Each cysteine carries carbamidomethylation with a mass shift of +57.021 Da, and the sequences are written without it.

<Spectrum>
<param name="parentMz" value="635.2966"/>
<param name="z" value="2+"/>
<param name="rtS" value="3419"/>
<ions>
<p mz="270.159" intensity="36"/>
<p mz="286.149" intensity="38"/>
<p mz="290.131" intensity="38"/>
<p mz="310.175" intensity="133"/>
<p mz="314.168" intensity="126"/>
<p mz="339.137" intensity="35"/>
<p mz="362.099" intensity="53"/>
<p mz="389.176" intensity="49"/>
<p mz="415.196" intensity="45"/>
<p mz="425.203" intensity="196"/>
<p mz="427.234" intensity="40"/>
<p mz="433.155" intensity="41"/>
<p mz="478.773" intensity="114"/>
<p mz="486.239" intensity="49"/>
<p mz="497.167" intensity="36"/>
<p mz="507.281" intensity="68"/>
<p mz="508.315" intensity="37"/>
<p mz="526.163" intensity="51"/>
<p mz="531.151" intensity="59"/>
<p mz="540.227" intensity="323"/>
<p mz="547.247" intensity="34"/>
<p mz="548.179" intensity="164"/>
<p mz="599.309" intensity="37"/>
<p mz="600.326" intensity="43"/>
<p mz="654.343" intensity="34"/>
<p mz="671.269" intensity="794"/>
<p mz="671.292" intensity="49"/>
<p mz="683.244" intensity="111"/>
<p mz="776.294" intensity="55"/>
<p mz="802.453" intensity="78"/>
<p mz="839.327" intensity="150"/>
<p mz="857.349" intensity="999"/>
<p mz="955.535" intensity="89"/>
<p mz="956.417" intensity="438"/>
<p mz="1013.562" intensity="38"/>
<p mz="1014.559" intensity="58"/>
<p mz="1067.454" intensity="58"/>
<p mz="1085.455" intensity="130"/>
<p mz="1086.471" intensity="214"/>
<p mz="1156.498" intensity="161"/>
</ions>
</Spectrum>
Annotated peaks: 857.349: y6, 671.269: y5, 956.417: y7, 540.227: y4, 425.203: y3, 548.179: internal WMDD, 1156.498: y9, 839.327: y6-H2O, 310.175: y2, 1085.455: y8, 314.168: b3, 1067.454: y8-H2O, 362.099: internal MDD, 415.196: internal EVW, 433.155: internal WMD, 599.309: b5
Match: LAEVWMDDYK
Estimated probability: 0.99
Modified residues: none | Chemical formula: C58H84N12O18S | Calculated monoisotopic mass: 1268.5747 Da | Intensity explained: 73% | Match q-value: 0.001

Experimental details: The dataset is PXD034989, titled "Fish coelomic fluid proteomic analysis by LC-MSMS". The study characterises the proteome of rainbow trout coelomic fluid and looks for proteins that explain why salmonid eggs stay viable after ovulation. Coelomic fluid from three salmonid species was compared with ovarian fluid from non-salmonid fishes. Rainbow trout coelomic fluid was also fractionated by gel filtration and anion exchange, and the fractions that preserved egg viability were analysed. The sample was digested using trypsin. The instrument in this experiment was timsTOF Pro.